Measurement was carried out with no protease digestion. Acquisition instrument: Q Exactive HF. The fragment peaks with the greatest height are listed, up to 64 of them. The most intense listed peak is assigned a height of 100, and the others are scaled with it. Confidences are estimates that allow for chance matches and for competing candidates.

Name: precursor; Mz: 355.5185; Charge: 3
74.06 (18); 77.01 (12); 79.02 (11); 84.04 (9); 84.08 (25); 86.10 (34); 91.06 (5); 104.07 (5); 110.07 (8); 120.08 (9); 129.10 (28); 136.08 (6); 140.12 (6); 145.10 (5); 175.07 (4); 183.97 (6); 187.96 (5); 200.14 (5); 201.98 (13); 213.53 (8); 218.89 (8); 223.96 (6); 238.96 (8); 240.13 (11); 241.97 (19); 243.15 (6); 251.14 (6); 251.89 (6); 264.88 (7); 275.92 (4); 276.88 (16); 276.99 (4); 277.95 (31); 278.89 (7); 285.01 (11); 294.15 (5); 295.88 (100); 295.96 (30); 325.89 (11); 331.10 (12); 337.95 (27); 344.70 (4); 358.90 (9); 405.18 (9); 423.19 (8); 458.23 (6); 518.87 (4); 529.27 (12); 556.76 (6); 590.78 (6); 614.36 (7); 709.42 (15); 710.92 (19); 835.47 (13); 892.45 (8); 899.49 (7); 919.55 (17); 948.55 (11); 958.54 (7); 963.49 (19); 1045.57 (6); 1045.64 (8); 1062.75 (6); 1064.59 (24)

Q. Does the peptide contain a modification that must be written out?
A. Yes; oxidation on M9.

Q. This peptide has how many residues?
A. Number of residues: 9.

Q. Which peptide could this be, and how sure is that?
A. TAREAIEKM[+15.9949]
Chance of being right: 0.99
Other candidates: none

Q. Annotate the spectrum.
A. 86.10 imm L/I | 84.08 imm K-NH3 | 963.49 y8 | 74.06 a1 | 529.27 b5 | 405.18 y3-H2O | 84.04 imm E-H2O | 892.45 y7 | 423.19 y3 | 899.49 b8 | 458.23 b4 | 145.10 a2 | 294.15 y2

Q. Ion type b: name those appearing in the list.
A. b4, b5 and b8.